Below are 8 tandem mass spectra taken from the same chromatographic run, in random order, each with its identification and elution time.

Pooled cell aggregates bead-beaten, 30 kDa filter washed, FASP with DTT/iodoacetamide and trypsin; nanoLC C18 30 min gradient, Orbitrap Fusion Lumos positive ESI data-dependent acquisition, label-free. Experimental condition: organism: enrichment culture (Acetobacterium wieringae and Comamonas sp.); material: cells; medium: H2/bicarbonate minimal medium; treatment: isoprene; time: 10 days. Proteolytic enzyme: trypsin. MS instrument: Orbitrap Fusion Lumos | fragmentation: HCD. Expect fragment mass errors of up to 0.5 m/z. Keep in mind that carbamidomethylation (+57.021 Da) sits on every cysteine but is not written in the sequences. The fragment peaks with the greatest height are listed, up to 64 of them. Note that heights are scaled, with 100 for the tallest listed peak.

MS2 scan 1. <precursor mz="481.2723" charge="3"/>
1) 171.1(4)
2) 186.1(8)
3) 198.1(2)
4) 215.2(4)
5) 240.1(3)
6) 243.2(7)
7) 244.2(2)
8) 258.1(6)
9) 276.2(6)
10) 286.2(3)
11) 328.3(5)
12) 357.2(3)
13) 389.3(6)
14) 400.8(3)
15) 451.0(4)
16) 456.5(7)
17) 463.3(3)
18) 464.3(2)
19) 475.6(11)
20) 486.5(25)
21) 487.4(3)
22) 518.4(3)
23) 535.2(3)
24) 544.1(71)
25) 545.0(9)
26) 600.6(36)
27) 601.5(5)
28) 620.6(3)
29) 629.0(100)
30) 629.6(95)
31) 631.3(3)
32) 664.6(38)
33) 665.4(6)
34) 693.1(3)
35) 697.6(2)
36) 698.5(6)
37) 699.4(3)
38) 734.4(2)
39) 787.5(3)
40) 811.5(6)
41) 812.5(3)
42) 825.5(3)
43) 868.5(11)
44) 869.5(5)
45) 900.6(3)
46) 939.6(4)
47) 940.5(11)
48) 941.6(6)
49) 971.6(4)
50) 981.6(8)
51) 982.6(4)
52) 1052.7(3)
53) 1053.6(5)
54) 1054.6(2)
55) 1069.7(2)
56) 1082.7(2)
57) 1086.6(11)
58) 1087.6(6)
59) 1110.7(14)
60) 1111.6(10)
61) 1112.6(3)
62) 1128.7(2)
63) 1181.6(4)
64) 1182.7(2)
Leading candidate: GGAGIDALRLELEK, probability 99%
Matched peaks: b3 = 186.1 | b4 = 243.2 | y2-H2O = 258.1 | y2 = 276.2 | y3 = 389.3 | y7^2+ = 451.0 | precursor-H2O^3+ = 475.6 | y8^2+ = 486.5 | y9^2+ = 544.1 | y10^2+ = 600.6 | y11^2+ = 629.0 | y12^2+ = 664.6 | y13^2+ = 693.1 | y6 = 787.5 | b9 = 811.5 | b9 M+1 = 812.5 | y7 = 900.6 | y8 = 971.6 | b11 = 1053.6 | b11 M+1 = 1054.6 | y9-NH3 = 1069.7 | y9 = 1086.6 | y9 M+1 = 1087.6
Retention time: 34.6 min

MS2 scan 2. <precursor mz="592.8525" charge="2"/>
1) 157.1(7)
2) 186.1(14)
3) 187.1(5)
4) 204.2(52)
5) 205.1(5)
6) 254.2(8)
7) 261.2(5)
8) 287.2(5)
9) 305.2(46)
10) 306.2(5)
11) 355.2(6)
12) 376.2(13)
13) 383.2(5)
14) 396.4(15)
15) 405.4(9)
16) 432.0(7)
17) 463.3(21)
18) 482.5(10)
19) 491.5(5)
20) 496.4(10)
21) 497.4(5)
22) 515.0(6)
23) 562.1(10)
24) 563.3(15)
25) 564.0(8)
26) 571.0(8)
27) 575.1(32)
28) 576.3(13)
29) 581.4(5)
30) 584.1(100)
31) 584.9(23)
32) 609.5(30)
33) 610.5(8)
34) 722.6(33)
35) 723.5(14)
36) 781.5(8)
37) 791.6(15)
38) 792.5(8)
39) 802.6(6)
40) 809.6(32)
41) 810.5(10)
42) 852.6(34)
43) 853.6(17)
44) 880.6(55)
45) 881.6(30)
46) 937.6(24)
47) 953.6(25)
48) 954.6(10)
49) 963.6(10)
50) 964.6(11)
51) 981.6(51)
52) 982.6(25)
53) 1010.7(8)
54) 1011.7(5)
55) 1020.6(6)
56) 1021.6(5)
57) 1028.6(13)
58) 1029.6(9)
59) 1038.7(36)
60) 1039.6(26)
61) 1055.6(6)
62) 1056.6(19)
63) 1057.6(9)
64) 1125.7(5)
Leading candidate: RPELILSATGK, probability 99%
Matched peaks: y2-H2O = 186.1 | y2 = 204.2 | b2 = 254.2 | y3-H2O = 287.2 | y3 = 305.2 | a3 = 355.2 | y4 = 376.2 | b3 = 383.2 | b7^2+ = 405.4 | y5 = 463.3 | b9^2+ = 491.5 | b4 = 496.4 | y10^2+ = 515.0 | a5 = 581.4 | precursor-H2O^2+ = 584.1 | b5 = 609.5 | b5 M+1 = 610.5 | b6 = 722.6 | b6 M+1 = 723.5 | a7 = 781.5 | b7-H2O = 791.6 | y8 = 802.6 | b7 = 809.6 | b7 M+1 = 810.5 | b8 = 880.6 | b8 M+1 = 881.6 | a9 = 953.6 | b9-H2O = 963.6 | b9-NH3 = 964.6 | b9 = 981.6 | b9 M+1 = 982.6 | y10-H2O or a10 = 1010.7 | b10-H2O = 1020.6 | y10 = 1028.6 | y10 M+1 = 1029.6 | b10 = 1038.7 | b10 M+1 = 1039.6
Retention time: 29.5 min

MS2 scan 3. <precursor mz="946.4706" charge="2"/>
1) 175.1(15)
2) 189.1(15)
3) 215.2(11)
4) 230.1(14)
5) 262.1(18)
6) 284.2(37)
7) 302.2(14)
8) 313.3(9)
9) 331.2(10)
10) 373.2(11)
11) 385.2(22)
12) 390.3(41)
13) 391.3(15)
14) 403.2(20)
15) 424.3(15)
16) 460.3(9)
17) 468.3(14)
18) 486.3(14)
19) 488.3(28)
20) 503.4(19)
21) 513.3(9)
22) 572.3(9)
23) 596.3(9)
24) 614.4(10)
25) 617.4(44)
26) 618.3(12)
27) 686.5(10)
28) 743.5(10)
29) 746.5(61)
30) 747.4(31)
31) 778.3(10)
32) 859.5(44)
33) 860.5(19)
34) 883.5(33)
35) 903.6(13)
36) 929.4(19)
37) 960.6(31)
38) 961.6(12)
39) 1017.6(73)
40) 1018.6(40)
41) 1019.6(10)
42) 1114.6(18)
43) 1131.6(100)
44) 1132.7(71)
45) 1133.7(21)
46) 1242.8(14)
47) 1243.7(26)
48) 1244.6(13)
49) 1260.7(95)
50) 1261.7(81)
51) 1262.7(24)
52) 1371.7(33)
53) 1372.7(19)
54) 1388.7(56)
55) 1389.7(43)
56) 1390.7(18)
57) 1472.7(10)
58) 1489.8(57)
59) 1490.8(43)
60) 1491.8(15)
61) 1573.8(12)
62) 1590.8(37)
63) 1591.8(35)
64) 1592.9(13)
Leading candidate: TSITTQENGTIENIQSR, probability 99%
Matched peaks: y1 = 175.1 | b2 = 189.1 | y2 = 262.1 | b3-H2O = 284.2 | b3 = 302.2 | y3-NH3 = 373.2 | b4-H2O = 385.2 | y3 = 390.3 | y3 M+1 = 391.3 | b4 = 403.2 | b5-H2O or y4-NH3 = 486.3 | y4 = 503.4 | b6-H2O = 614.4 | y5 = 617.4 | y5 M+1 = 618.3 | b7-H2O = 743.5 | y6 = 746.5 | y6 M+1 = 747.4 | y7 = 859.5 | y7 M+1 = 860.5 | y8 = 960.6 | y8 M+1 = 961.6 | y9 = 1017.6 | y9 M+1 = 1018.6 | y10-NH3 = 1114.6 | y10 = 1131.6 | y10 M+1 = 1132.7 | y11-H2O = 1242.8 | y11-NH3 = 1243.7 | y11-NH3 M+1 = 1244.6 | y11 = 1260.7 | y11 M+1 = 1261.7 | b13-H2O or y12-NH3 = 1371.7 | y12 = 1388.7 | y13-NH3 = 1472.7 | y13 = 1489.8 | y13 M+1 = 1490.8 | y14-NH3 = 1573.8 | y14 = 1590.8 | y14 M+1 = 1591.8
Retention time: 28.8 min

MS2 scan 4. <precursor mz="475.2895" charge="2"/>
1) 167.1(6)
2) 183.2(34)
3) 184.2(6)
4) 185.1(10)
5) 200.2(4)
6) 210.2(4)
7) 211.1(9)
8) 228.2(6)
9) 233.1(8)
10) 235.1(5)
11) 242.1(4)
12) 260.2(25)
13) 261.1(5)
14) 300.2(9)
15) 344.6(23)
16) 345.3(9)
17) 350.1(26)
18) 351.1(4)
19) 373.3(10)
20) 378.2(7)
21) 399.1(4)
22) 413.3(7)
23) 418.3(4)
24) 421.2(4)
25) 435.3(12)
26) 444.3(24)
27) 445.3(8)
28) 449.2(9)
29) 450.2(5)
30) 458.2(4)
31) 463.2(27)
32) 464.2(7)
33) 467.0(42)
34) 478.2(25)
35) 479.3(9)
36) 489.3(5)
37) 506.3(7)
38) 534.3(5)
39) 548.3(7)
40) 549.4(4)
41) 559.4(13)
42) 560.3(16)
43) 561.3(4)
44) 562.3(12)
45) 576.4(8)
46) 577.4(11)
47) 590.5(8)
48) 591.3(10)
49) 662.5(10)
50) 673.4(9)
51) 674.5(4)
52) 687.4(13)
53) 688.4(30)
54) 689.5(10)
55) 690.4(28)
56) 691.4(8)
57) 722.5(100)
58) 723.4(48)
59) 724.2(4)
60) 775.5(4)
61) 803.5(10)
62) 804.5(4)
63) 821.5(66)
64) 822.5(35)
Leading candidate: KVYDALLK, probability 99%
Matched peaks: a2 = 200.2 | b2-H2O = 210.2 | b2-NH3 = 211.1 | b2 = 228.2 | y2-H2O = 242.1 | y2 = 260.2 | y3 = 373.3 | y4 = 444.3 | y4 M+1 = 445.3 | b4-NH3 = 489.3 | b4 = 506.3 | y5 = 559.4 | b5-NH3 = 560.3 | b5-NH3 M+1 = 561.3 | b5 = 577.4 | b6-NH3 = 673.4 | b6-NH3 M+1 = 674.5 | b6 = 690.4 | b6 M+1 = 691.4 | y6 = 722.5 | y6 M+1 = 723.4 | b7 = 803.5 | y7 = 821.5 | y7 M+1 = 822.5
Retention time: 28.6 min

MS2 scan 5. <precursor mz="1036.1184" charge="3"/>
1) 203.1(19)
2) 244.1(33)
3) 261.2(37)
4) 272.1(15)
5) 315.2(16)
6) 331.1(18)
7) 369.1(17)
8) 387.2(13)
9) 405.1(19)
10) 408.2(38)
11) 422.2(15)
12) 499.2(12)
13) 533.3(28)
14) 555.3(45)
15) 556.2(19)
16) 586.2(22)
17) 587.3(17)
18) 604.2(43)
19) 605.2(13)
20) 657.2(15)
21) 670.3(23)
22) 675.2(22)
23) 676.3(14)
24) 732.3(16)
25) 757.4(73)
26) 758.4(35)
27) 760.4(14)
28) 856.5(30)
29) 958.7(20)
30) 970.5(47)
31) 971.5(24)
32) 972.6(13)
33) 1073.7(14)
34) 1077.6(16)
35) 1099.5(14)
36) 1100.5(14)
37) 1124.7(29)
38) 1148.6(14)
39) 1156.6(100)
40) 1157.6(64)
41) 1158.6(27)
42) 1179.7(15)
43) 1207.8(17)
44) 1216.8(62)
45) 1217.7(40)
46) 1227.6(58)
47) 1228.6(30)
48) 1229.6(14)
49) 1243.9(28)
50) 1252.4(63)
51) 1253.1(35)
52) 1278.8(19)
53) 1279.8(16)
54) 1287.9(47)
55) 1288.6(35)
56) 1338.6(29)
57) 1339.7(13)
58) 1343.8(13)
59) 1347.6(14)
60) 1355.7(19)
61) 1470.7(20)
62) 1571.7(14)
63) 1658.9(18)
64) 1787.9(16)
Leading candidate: DSSDQAAGQTTEKESTDQAGENVSDFFNK, probability 99%
Matched peaks: b2 = 203.1 | y2-NH3 = 244.1 | y2 = 261.2 | b3-H2O = 272.1 | b4-H2O = 387.2 | b4 = 405.1 | y3 = 408.2 | b5 = 533.3 | y4 = 555.3 | y4 M+1 = 556.2 | b6-H2O = 586.2 | b6 = 604.2 | b6 M+1 = 605.2 | b7-H2O = 657.2 | y5 = 670.3 | b7 = 675.2 | b8 = 732.3 | y6 = 757.4 | y6 M+1 = 758.4 | y7 = 856.5 | y17^2+ = 958.7 | y8 = 970.5 | y8 M+1 = 971.5 | y19^2+ = 1073.7 | y9 = 1099.5 | y10 = 1156.6 | y10 M+1 = 1157.6 | y22-H2O^2+ = 1207.8 | y22^2+ = 1216.8 | y11 = 1227.6 | y11 M+1 = 1228.6 | y23^2+ = 1252.4 | y24-H2O^2+ = 1278.8 | y24^2+ = 1287.9 | y12-NH3 = 1338.6 | y12-NH3 M+1 = 1339.7 | y12 = 1355.7 | y13 = 1470.7 | y14 = 1571.7 | y15 = 1658.9 | y16 = 1787.9
Retention time: 32.3 min

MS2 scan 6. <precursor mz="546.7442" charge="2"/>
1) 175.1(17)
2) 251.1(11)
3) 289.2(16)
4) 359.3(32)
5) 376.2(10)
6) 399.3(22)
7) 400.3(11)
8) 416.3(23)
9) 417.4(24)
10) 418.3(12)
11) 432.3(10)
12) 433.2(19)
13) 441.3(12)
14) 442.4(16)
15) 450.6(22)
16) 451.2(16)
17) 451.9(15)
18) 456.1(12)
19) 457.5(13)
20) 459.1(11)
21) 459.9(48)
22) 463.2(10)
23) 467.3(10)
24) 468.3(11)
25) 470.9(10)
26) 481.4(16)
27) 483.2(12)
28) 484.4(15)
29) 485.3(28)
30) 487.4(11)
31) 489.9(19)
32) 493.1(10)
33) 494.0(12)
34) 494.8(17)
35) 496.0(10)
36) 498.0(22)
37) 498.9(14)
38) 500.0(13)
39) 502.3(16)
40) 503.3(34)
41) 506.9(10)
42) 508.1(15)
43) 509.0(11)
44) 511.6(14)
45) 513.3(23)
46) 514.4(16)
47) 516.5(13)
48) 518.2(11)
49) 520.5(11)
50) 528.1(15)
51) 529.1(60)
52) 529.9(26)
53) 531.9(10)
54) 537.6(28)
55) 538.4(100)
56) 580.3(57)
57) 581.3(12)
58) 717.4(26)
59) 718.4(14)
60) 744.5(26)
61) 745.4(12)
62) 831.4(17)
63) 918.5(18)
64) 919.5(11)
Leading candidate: SSSNHYQNR, probability 99%
Matched peaks: b2 or y1 = 175.1 | y2 = 289.2 | y5^2+ = 359.3 | b4 = 376.2 | y6^2+ = 416.3 | y3 = 417.4 | y7^2+ or b8^2+ = 459.9 | y8^2+ = 503.3 | b5 = 513.3 | y4 = 580.3 | y4 M+1 = 581.3 | y5 = 717.4 | y5 M+1 = 718.4 | y6 = 831.4 | y7 = 918.5 | y7 M+1 = 919.5
Retention time: 17.9 min

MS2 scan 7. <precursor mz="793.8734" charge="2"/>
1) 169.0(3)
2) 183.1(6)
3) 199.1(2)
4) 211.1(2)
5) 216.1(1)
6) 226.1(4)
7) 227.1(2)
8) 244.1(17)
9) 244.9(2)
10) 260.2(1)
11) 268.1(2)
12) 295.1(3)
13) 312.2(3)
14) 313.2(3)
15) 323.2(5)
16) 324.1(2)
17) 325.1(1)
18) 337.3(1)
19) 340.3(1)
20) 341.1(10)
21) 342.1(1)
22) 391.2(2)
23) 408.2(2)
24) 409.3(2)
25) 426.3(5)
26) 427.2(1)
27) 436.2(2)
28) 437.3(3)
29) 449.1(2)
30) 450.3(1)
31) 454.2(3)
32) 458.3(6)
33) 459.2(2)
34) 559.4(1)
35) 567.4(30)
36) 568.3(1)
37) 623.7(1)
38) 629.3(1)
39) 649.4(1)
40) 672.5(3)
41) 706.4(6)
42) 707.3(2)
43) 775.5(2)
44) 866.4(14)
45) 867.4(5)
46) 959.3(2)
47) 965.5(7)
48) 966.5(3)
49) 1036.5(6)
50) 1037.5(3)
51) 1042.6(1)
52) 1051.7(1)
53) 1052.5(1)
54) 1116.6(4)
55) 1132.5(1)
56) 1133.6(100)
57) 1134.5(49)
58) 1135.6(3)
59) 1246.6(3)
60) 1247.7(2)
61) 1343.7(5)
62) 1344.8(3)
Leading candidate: ENPLPAVCGSICNR, probability 99%
Matched peaks: b2-H2O = 226.1 | b2 = 244.1 | b3-H2O = 323.2 | b3 = 341.1 | a4 = 426.3 | b4-NH3 = 437.3 | b4 = 454.2 | y10^2+ = 567.4 | y5 = 649.4 | y12^2+ = 672.5 | y6 = 706.4 | y6 M+1 = 707.3 | y7 = 866.4 | y7 M+1 = 867.4 | y8 = 965.5 | y8 M+1 = 966.5 | y9 = 1036.5 | y9 M+1 = 1037.5 | y10-NH3 = 1116.6 | y10 = 1133.6 | y10 M+1 = 1134.5 | y11 = 1246.6 | y11 M+1 = 1247.7 | y12 = 1343.7 | y12 M+1 = 1344.8
Retention time: 31.4 min

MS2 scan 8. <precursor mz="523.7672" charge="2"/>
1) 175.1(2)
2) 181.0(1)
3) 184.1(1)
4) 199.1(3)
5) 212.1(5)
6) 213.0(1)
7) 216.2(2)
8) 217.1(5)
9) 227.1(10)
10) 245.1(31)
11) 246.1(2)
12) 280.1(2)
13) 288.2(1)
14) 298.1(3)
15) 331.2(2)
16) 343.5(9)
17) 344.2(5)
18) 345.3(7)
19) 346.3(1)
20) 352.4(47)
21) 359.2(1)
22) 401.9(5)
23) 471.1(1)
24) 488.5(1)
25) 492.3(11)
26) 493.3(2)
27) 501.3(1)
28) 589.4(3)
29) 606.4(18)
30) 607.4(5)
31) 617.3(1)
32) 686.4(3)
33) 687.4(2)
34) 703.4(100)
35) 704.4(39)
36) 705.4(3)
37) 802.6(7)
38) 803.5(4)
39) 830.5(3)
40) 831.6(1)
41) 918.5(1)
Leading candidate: EDVPNFGLR, probability 99%
Matched peaks: y1 = 175.1 | a2 = 217.1 | b2-H2O = 227.1 | b2 = 245.1 | y2 = 288.2 | b3 = 344.2 | y3 = 345.3 | y6^2+ = 352.4 | y7^2+ = 401.9 | y4 = 492.3 | y4 M+1 = 493.3 | y5-NH3 = 589.4 | y5 = 606.4 | y5 M+1 = 607.4 | y6-NH3 = 686.4 | y6 = 703.4 | y6 M+1 = 704.4 | y7 = 802.6 | y7 M+1 = 803.5
Retention time: 32.9 min